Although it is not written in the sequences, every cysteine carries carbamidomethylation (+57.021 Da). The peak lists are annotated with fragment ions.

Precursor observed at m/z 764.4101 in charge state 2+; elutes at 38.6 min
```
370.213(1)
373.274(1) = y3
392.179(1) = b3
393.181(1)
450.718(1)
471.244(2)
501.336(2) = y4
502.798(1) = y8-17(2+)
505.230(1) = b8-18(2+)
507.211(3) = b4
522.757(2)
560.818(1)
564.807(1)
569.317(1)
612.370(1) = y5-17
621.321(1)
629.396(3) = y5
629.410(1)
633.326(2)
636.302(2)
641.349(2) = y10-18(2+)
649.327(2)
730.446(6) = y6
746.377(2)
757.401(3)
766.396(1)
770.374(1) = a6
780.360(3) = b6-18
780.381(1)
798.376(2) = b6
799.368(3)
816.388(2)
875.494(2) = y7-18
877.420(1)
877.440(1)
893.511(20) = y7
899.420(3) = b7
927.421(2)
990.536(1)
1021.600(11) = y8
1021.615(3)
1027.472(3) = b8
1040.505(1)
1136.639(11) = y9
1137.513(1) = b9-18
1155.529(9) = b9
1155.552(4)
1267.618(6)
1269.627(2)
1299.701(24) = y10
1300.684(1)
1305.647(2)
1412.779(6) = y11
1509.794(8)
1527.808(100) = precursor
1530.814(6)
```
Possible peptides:
1. DIYDKYTQQILK (0.99)
Mods: none
Chemical formula: C70H110N16O22
Precursor mass error: +5.0 ppm
Matched intensity: 76%
Protein match: Glutamate--tRNA ligase (gltX, A0A3M7L6E8)
Location: 89-100
Residues whose order the peaks leave open: I10-K12

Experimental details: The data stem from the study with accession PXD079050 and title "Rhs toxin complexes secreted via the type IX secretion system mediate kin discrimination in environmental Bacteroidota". The sample derives from Chryseobacterium nematophagum. Sample details: material: culture supernatant (secreted proteins); genotype: wild type; time: overnight culture; extract: TCA precipitation. The digestion used trypsin. Measurements were performed with timsTOF HT as the instrument.